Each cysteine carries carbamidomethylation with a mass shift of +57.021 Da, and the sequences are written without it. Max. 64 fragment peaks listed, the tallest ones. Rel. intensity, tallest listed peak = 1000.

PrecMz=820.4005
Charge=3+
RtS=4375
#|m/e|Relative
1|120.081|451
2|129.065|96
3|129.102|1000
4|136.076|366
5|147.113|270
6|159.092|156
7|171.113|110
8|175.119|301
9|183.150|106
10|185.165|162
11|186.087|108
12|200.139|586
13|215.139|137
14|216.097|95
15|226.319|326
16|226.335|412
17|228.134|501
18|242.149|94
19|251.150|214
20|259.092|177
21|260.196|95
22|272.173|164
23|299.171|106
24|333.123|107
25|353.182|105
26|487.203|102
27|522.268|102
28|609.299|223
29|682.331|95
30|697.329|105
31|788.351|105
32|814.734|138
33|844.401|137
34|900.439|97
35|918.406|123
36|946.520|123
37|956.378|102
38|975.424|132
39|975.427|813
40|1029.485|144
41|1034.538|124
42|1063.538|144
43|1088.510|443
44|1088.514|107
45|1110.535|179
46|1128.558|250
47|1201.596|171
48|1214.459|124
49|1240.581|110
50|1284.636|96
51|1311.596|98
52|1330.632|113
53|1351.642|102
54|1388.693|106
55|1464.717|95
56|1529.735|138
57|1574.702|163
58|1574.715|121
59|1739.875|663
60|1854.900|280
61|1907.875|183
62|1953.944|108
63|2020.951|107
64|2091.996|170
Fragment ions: y1 +R (175.119) | y2 +P (272.173) | y4 +YS (522.268) | y5 +S (609.299) | y8 +DGH (918.406) | y9 +G (975.427) | y10 +L (1088.514) | y11 +L (1201.596) | y12 +E (1330.632) | y14 +DE (1574.702) | y15^2+ +I (844.401) | b2 +QV (228.134) | b11-H2O (1240.581) | a2 (200.139) | int(LGQ) (299.171) | int(GQM[+15.9949]) (333.123) | int(IDEE) (487.203) | imm. Y (136.076)
Ranking:
1) QVLGQM[+15.9949]VIDEELLGDGHSYSPR (confident)
Modified residues: oxidation on M6 | Chemical formula: C105H167N29O37S | Calculated mass: 2458.1798 Da | Precursor error: -0.1 ppm | Intensity explained: 33% | Source protein: Proteasome subunit beta type-4 (Psmb4, G3V8U9) | Protein positions: 185-206 | Taxon: Rattus norvegicus | Precursor neutral mass: 2458.180 Da | Order not shown by the fragments: Q1-V2, L3-V7, D9-E10, D15-H17, Y19-S20

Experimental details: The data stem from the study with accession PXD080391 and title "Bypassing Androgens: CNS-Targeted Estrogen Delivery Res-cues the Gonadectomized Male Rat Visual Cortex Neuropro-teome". In terms of species, the sample is from Rattus norvegicus. Conditions of this sample: strain: Brown Norway; material: visual cortex; treatment: orchiectomy. Digested with trypsin. The instrument in this experiment was Orbitrap Exploris 480.